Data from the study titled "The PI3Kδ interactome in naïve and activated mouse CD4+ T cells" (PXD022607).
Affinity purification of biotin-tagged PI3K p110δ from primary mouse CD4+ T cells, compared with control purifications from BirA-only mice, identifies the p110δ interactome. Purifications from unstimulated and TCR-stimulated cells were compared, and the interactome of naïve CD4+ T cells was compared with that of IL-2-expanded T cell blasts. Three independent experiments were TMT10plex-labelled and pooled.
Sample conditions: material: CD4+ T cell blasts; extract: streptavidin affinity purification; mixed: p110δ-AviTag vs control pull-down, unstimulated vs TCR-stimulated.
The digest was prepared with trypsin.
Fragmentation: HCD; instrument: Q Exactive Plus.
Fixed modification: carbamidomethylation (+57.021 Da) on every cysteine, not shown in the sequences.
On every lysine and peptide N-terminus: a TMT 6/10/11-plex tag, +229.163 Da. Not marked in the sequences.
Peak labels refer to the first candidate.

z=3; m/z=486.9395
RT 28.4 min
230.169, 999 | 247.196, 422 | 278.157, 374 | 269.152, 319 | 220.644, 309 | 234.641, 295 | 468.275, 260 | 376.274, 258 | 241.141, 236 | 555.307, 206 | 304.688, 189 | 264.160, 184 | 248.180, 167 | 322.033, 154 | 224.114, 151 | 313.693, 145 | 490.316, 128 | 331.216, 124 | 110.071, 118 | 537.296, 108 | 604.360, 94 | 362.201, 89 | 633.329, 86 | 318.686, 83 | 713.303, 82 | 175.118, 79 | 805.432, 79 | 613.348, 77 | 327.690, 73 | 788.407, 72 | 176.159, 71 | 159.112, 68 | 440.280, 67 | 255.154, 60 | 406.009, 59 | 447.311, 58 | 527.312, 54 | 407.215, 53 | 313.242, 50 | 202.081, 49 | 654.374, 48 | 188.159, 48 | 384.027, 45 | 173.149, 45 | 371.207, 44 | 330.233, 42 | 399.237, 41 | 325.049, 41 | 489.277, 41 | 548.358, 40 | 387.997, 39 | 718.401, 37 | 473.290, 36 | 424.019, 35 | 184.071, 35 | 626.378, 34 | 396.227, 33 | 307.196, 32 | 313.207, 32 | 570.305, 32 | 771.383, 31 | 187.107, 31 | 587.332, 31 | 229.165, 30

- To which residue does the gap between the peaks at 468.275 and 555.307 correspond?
  Here the gap is 87.032, a match for serine (S) with its residue mass of 87.032.

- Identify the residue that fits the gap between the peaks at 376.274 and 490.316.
  Spacing 114.042 -> asparagine (N), residue mass 114.043.

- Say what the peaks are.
  110.07	imm H
159.11	SV-CO internal
184.07	SN-H2O internal
187.11	SV internal
202.08	SN internal
230.17	intact tag
234.64	b2++
269.15	b3-H2O++
278.16	b3++
318.69	b4-H2O++
327.69	b4++
331.22	b1+
362.20	b5-H2O++
371.21	b5++
376.27	y1+
440.28	a2+
468.28	b2+
473.29	y2-NH3+
490.32	y2+
527.31	a3+
537.30	b3-H2O+
555.31	b3+
587.33	y3-NH3+
604.36	y3+
626.38	a4+
654.37	b4+
718.40	y4+
788.41	y5-NH3+
805.43	y5+

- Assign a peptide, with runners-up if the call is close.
  THSVSNNNK
Confidence: 99%

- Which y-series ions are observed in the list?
  y1, y2, y3, y4 and y5.

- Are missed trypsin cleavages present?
  No.

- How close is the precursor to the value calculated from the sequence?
  Since the calculated m/z is 486.9404, the error works out to -1.8 ppm.

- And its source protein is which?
  Retroelement silencing factor 1 (Resf1, Q5DTW7), residues 1316 to 1324.